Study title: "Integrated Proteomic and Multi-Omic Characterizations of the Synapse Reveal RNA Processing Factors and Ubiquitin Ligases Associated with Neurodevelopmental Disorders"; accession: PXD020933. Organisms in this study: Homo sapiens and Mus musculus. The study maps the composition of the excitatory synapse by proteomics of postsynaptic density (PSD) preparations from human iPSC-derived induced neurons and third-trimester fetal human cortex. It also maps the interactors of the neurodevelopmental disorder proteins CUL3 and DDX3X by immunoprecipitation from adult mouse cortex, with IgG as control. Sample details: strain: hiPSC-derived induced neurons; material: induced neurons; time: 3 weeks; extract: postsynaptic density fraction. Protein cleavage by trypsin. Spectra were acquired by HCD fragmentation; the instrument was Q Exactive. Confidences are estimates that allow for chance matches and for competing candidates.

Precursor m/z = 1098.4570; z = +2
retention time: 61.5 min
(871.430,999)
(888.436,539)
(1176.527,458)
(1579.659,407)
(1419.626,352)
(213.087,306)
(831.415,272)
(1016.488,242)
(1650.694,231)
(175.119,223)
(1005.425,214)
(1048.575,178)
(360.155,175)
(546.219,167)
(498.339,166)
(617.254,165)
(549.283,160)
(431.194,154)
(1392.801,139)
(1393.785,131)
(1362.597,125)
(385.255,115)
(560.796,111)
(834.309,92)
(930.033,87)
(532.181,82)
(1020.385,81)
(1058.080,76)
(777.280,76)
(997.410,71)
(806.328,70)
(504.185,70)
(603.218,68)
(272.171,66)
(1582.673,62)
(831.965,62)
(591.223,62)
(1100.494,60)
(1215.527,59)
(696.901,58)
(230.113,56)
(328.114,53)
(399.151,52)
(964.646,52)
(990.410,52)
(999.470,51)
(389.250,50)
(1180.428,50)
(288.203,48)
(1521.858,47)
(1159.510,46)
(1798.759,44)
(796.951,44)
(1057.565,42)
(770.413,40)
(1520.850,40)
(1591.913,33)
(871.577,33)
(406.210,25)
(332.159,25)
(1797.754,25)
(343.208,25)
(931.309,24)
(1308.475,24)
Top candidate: ADPDFAC(cam)GWC(cam)QGPGQC(cam)TLR, 99%
Modifications: carbamidomethylation on C7, carbamidomethylation on C10 and carbamidomethylation on C16; Precursor mass error: +0.5 ppm; Share of listed intensity explained: 60%; Backbone bonds with an ion: 14 of 18; Protein's organism: Homo sapiens
Assignments:
| m/z | ion |
|---|---|
| 175.119 | y1 |
| 213.087 | int DP |
| 288.203 | y2 |
| 328.114 | int DPD |
| 360.155 | int PDF |
| 389.250 | y3 |
| 399.151 | b4 |
| 431.194 | int PDFA |
| 546.219 | b5 |
| 549.283 | y4 |
| 591.223 | int PDFAC(cam) |
| 617.254 | b6 |
| 777.280 | b7 |
| 831.415 | y7 |
| 834.309 | b8 |
| 888.436 | y8 |
| 999.470 | y9-NH3 |
| 1005.425 | y17^2 |
| 1016.488 | y9 |
| 1020.385 | b9 |
| 1176.527 | y10 |
| 1180.428 | b10 |
| 1308.475 | b11 |
| 1362.597 | y11 |
| 1419.626 | y12 |
| 1579.659 | y13 |
| 1650.694 | y14 |
| 1797.754 | y15 |
| 1798.759 | y15 M+1 |